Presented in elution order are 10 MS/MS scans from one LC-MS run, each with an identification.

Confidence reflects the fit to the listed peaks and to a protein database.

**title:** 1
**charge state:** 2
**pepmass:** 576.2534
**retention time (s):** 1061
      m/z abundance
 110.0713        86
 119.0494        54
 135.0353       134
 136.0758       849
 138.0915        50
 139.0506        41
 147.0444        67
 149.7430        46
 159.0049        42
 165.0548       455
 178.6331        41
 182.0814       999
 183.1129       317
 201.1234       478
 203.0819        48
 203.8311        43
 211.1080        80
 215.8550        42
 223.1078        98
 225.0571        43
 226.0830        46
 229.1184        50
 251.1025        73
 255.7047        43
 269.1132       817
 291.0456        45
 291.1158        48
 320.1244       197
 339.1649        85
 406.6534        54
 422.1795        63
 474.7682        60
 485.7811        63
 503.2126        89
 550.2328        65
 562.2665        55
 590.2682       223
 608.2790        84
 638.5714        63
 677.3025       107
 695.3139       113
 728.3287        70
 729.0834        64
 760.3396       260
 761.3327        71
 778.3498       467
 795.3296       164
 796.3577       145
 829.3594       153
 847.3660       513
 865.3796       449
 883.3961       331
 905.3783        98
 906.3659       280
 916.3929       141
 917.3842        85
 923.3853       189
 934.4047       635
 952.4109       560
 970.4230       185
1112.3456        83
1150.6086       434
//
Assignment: EVQNHSTSSY
Confidence: 99%
Theoretical neutral mass: 1150.4891 Da | Matched intensity: 59% | Bond coverage: 7 of 9 | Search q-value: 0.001 | Taxon: Homo sapiens | Order not fixed by the main ion series: E1-V2, N4-H5
Fragment matches: 110.0713: imm(H), 136.0758: imm(Y), 182.0814: y(1), 201.1234: a(2), 211.1080: b(2)-H2O, 229.1184: b(2), 251.1025: y(2)-H2O, 269.1132: y(2), 339.1649: b(3)-H2O, 503.2126: y(9)-NH3++, 590.2682: b(5)-H2O, 608.2790: b(5), 677.3025: b(6)-H2O, 695.3139: b(6), 778.3498: b(7)-H2O, 795.3296: y(7), 796.3577: b(7), 865.3796: b(8)-H2O, 883.3961: b(8), 905.3783: y(8)-H2O, 906.3659: y(8)-NH3, 923.3853: y(8), 952.4109: b(9)-H2O, 970.4230: b(9)

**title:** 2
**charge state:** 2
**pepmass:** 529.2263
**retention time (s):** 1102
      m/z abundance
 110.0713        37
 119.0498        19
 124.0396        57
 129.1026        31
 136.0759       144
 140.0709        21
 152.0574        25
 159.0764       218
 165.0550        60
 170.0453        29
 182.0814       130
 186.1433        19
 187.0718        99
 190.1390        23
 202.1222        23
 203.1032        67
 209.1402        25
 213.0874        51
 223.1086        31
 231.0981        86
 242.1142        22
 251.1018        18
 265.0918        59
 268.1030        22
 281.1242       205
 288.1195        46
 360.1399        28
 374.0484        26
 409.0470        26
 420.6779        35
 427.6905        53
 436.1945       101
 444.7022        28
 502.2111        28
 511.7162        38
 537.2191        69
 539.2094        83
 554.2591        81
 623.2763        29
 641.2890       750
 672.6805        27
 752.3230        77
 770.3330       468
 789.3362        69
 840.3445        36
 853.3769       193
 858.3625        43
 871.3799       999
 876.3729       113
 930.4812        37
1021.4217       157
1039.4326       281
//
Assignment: GETESRESY
Confidence: 99%
Theoretical neutral mass: 1056.4360 Da | Matched intensity: 70% | Bond coverage: 6 of 8 | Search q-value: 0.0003 | Taxon: Homo sapiens | Order not fixed by the main ion series: G1-E2, R6-E7
Fragment matches: 136.0759: imm(Y), 159.0764: a(2), 182.0814: y(1), 187.0718: b(2), 203.1032: int ET-CO, 213.0874: int ET-H2O, 231.0981: int ET, 251.1018: y(2)-H2O, 288.1195: b(3), 360.1399: int ETE, 436.1945: y(7)++, 554.2591: y(4), 623.2763: y(5)-H2O, 641.2890: y(5), 752.3230: y(6)-H2O, 770.3330: y(6), 789.3362: b(7), 853.3769: y(7)-H2O, 858.3625: b(8)-H2O, 871.3799: y(7), 876.3729: b(8)

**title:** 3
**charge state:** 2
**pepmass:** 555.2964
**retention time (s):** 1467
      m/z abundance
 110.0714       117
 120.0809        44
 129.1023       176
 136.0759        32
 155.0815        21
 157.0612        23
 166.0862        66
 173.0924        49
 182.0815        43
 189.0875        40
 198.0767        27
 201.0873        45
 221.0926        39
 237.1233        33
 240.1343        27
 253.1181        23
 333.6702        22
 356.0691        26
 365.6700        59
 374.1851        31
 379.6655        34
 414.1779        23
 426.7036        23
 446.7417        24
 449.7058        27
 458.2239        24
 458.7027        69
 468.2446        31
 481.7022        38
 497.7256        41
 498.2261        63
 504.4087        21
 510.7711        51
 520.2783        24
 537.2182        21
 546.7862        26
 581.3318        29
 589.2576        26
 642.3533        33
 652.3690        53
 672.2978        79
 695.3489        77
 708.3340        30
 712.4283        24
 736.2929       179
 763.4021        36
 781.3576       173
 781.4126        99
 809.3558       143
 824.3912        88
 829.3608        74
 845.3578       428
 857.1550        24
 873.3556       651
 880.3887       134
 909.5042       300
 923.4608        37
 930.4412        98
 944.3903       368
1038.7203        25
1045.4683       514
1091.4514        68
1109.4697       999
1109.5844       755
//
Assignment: AEKEAIKGTY
Confidence: 90%
Theoretical neutral mass: 1108.5764 Da | Matched intensity: 23% | Bond coverage: 6 of 9 | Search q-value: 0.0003 | Taxon: Homo sapiens | Order not fixed by the main ion series: A1-E2, K7-T9
Fragment matches: 136.0759: imm(Y), 173.0924: a(2), 182.0815: y(1), 201.0873: b(2), 446.7417: y(8)-NH3++, 458.2239: b(4), 468.2446: y(4), 510.7711: y(9)-H2O++, 546.7862: parent-NH3++, 581.3318: y(5), 642.3533: b(6), 652.3690: y(6), 763.4021: y(7)-H2O, 781.4126: y(7), 909.5042: y(8), 1109.5844: parent

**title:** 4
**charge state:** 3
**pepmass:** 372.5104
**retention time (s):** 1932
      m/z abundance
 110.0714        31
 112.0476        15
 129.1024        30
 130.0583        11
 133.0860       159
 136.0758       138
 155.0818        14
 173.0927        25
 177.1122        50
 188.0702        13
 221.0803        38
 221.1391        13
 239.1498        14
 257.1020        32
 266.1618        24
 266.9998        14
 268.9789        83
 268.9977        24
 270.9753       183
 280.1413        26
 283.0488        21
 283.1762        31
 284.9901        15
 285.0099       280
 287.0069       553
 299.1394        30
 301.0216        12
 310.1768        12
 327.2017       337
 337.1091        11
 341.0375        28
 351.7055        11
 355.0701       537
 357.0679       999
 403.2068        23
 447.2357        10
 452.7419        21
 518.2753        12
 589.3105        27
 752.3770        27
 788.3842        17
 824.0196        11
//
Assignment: AEYYAAHKY
Confidence: 90%
Theoretical neutral mass: 1114.5084 Da | Matched intensity: 7% | Bond coverage: 5 of 8 | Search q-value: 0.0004 | Taxon: Homo sapiens | Order not fixed by the main ion series: A1-Y3, K8-Y9
Fragment matches: 110.0714: imm(H), 136.0758: imm(Y), 173.0927: a(2), 310.1768: y(2), 447.2357: y(3), 518.2753: y(4), 589.3105: y(5), 752.3770: y(6)

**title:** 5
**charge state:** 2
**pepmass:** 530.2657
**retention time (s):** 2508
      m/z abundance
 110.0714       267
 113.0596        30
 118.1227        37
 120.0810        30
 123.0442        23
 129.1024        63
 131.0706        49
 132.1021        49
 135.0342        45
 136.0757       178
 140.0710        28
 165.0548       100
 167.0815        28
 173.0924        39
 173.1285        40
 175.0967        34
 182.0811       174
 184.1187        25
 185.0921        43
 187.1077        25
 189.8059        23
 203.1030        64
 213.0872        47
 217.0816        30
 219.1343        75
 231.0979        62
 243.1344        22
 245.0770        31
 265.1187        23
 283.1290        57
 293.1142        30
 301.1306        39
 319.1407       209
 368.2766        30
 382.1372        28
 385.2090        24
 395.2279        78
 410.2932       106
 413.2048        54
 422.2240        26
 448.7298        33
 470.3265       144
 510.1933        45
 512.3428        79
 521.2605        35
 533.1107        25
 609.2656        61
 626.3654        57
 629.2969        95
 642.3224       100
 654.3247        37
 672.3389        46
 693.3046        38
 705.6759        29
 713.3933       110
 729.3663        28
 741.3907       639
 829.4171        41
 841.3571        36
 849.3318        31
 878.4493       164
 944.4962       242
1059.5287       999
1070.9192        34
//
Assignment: DERGAIVHY
Confidence: 99%
Theoretical neutral mass: 1058.5145 Da | Matched intensity: 59% | Bond coverage: 6 of 8 | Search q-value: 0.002 | Taxon: Homo sapiens | Order not fixed by the main ion series: R3-A5
Fragment matches: 110.0714: imm(H), 136.0757: imm(Y), 182.0811: y(1), 217.0816: a(2), 245.0770: b(2), 265.1187: b(5)++, 301.1306: y(2)-H2O, 319.1407: y(2), 521.2605: parent-H2O++, 642.3224: b(6), 713.3933: a(7), 741.3907: b(7), 878.4493: b(8), 944.4962: y(8), 1059.5287: parent

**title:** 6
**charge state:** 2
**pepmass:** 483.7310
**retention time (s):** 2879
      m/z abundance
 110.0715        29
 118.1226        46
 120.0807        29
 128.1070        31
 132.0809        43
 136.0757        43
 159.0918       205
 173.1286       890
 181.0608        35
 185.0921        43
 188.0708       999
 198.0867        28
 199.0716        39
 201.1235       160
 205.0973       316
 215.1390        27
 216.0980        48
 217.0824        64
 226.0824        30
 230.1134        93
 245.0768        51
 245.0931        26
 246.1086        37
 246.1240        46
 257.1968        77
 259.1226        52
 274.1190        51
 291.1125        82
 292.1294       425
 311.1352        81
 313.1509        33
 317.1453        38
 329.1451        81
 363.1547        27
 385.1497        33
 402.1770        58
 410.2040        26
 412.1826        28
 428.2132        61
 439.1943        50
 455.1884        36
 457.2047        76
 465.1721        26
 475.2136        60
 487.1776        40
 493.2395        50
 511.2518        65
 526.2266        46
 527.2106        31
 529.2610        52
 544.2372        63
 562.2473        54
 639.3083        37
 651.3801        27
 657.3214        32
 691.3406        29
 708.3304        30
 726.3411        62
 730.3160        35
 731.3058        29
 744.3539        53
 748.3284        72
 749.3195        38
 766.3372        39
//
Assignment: TVSGTTQSW
Confidence: 90%
Theoretical neutral mass: 965.4454 Da | Matched intensity: 49% | Bond coverage: 3 of 8 | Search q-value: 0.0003 | Taxon: Homo sapiens | Order not fixed by the main ion series: T1-V2, S3-Q7
Fragment matches: 159.0918: imm(W), 173.1286: a(2), 198.0867: int QS-H2O, 201.1235: b(2), 205.0973: y(1), 216.0980: int QS, 230.1134: int TQ, 246.1086: int SGT, 274.1190: y(2)-H2O, 292.1294: y(2), 317.1453: int TQS, 402.1770: y(3)-H2O, 428.2132: b(5)-H2O, 475.2136: parent-NH3++, 529.2610: b(6)-H2O, 657.3214: b(7)-H2O, 744.3539: b(8)-H2O, 748.3284: y(7)-H2O, 749.3195: y(7)-NH3, 766.3372: y(7)

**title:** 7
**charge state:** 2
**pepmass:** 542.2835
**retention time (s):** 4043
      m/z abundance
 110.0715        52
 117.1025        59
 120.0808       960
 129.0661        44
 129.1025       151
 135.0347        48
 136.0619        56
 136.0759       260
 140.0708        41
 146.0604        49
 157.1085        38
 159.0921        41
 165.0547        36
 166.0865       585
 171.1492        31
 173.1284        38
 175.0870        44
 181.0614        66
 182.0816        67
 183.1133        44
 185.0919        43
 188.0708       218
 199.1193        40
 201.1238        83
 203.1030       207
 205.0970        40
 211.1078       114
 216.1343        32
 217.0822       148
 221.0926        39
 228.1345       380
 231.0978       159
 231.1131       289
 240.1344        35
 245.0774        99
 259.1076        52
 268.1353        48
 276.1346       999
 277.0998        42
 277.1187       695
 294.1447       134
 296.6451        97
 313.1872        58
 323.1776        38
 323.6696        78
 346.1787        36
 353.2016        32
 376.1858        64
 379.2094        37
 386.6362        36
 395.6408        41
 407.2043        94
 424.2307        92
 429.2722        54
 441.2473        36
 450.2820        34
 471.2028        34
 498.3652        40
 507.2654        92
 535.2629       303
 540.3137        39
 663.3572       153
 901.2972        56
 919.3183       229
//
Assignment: RSYQGVVQF
Confidence: 99%
Theoretical neutral mass: 1082.5509 Da | Matched intensity: 53% | Bond coverage: 6 of 8 | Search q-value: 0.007 | Taxon: Homo sapiens | Order not fixed by the main ion series: R1-Y3
Fragment matches: 120.0808: imm(F), 136.0759: imm(Y), 166.0865: y(1), 268.1353: b(4)++, 276.1346: y(2)-H2O, 277.1187: y(2)-NH3, 294.1447: y(2), 296.6451: b(5)++, 346.1787: b(6)++, 376.1858: y(3)-NH3, 379.2094: a(3), 407.2043: b(3), 507.2654: a(4), 535.2629: b(4)

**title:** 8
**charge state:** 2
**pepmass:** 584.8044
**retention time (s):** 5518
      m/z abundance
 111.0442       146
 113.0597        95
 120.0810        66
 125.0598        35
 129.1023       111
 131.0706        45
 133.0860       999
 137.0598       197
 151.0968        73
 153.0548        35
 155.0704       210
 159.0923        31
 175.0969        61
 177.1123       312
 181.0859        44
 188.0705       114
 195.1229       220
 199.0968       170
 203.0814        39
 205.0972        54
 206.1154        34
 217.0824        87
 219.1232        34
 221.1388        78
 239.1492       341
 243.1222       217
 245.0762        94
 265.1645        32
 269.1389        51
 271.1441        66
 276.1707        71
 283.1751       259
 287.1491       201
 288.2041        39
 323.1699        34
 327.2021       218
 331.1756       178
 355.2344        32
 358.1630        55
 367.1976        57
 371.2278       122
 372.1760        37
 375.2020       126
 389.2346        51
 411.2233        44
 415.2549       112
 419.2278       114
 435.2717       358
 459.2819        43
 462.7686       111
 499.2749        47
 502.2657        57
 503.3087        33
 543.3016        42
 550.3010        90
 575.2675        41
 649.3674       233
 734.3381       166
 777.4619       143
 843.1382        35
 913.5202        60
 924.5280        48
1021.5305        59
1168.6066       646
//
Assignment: DEFKVDIRF
Confidence: 99%
Theoretical neutral mass: 1167.5924 Da | Matched intensity: 27% | Bond coverage: 6 of 8 | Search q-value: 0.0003 | Taxon: Homo sapiens | Order not fixed by the main ion series: D1-E2, I7-R8
Fragment matches: 120.0810: imm(F), 217.0824: a(2), 245.0762: b(2), 389.2346: y(6)++, 435.2717: y(3), 462.7686: y(7)++, 502.2657: b(8)++, 550.3010: y(4), 649.3674: y(5), 734.3381: b(6), 777.4619: y(6), 924.5280: y(7), 1168.6066: parent

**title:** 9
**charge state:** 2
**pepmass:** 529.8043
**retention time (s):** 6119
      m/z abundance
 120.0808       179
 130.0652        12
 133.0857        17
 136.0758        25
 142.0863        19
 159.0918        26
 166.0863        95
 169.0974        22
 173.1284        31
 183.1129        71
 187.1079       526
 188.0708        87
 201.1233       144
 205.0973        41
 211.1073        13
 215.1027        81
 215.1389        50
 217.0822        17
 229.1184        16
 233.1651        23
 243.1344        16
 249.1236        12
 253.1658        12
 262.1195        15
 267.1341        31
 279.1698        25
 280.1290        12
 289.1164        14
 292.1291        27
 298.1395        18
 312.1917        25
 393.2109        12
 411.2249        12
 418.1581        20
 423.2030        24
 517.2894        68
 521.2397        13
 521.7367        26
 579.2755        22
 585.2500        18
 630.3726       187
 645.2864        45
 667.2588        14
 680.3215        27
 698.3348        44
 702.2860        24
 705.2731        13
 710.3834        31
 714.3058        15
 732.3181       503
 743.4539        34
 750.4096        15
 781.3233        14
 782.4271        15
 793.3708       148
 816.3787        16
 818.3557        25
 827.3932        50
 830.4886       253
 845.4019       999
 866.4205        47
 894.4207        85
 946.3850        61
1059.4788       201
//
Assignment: EVSLLRVGW
Confidence: 99%
Theoretical neutral mass: 1057.5920 Da | Matched intensity: 17% | Bond coverage: 6 of 8 | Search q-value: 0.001 | Taxon: Homo sapiens | Order not fixed by the main ion series: E1-V2, R6-V7
Fragment matches: 159.0918: imm(W), 201.1233: a(2), 205.0973: y(1), 211.1073: b(2)-H2O, 229.1184: b(2), 262.1195: y(2), 298.1395: b(3)-H2O, 411.2249: b(4)-H2O, 517.2894: y(4), 630.3726: y(5), 743.4539: y(6), 830.4886: y(7)

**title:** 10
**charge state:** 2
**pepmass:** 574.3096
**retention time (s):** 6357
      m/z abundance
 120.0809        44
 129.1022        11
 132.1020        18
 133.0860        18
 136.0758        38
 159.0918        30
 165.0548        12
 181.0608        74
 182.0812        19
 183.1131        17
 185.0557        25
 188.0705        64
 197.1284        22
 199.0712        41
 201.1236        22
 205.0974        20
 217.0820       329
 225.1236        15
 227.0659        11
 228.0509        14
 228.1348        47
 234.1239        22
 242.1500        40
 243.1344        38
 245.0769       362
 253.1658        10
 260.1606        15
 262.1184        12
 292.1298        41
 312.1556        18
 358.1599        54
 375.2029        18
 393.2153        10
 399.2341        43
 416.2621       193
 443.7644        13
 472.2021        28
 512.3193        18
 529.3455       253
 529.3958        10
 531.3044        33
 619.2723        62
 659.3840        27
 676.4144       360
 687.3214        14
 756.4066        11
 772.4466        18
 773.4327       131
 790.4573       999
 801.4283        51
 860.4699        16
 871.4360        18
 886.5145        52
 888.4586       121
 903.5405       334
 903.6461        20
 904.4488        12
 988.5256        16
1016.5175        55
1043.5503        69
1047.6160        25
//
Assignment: DEINFLRQL
Confidence: 99%
Theoretical neutral mass: 1146.6033 Da | Matched intensity: 83% | Bond coverage: 7 of 8 | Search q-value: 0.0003 | Taxon: Homo sapiens | Order not fixed by the main ion series: D1-E2
Fragment matches: 120.0809: imm(F), 132.1020: y(1), 217.0820: a(2), 227.0659: b(2)-H2O, 228.1348: int IN, 234.1239: int NF-CO, 242.1500: y(2)-H2O, 243.1344: y(2)-NH3, 245.0769: b(2), 260.1606: y(2), 262.1184: int NF, 358.1599: b(3), 375.2029: int INF, 399.2341: y(3)-NH3, 416.2621: y(3), 443.7644: y(7)-NH3++, 472.2021: b(4), 512.3193: y(4)-NH3, 529.3455: y(4), 531.3044: int NFLR, 619.2723: b(5), 659.3840: y(5)-NH3, 676.4144: y(5), 773.4327: y(6)-NH3, 790.4573: y(6), 871.4360: b(7)-NH3, 886.5145: y(7)-NH3, 888.4586: b(7), 903.5405: y(7), 988.5256: a(8), 1016.5175: b(8)

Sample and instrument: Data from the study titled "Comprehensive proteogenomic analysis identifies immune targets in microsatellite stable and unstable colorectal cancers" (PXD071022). The sample was obtained from Homo sapiens. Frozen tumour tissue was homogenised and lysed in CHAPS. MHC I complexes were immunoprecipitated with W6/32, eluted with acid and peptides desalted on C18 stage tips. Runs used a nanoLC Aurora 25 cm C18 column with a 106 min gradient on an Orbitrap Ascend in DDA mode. Recorded for this sample: material: primary tumor tissue (large intestine); clinical group: colorectal adenocarcinoma; extract: HLA class I peptides (W6/32 immunoprecipitation). The samples were not digested with a protease. Note that the instrument was Orbitrap Ascend.